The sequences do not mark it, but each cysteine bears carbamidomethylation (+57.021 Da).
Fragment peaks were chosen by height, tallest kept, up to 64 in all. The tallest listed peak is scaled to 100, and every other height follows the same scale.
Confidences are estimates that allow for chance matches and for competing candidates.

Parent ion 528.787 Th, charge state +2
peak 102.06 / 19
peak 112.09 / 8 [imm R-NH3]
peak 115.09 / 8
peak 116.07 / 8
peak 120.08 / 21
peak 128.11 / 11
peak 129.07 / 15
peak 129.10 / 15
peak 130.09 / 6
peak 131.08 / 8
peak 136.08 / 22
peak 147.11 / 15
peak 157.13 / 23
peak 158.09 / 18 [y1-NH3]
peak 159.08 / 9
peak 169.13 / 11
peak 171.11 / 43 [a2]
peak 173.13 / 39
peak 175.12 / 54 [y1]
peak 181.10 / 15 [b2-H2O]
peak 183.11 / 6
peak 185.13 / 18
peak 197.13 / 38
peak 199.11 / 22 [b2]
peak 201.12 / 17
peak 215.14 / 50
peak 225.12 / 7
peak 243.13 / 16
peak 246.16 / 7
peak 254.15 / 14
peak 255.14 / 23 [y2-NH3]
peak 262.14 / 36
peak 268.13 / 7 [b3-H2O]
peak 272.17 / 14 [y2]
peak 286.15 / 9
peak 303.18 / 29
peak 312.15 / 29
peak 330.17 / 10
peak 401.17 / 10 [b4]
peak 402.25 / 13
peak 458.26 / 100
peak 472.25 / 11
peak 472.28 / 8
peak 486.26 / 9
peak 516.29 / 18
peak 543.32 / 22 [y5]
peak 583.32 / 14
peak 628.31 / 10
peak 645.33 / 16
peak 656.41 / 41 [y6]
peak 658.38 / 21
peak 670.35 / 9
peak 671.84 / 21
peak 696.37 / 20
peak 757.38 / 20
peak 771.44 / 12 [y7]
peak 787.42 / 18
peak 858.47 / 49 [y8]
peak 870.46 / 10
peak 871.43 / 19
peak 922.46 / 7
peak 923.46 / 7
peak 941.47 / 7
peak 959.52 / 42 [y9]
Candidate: PTSDLASLPR, 0.99
Modified residues: none
Formula: C45H77N13O16
Share of listed intensity explained: 30%
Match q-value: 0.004
Protein match: Gfo/Idh/MocA-like oxidoreductase N-terminal domain-containing protein (PHATRDRAFT_49287, B7GA38)
Location: 64-73
Species: Phaeodactylum tricornutum

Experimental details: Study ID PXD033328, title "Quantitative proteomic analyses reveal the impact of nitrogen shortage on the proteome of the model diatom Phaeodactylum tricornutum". The origin of the sample is Phaeodactylum tricornutum. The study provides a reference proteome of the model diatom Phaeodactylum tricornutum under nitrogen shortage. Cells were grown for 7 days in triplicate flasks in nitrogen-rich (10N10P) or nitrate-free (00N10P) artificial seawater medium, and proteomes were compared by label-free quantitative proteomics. Recorded for this sample: strain: Pt1 CCMP2561; material: cells; time: 7 days. The enzyme used for digestion was trypsin. The mass spectrometer used was Q Exactive HF, with HCD as the fragmentation method.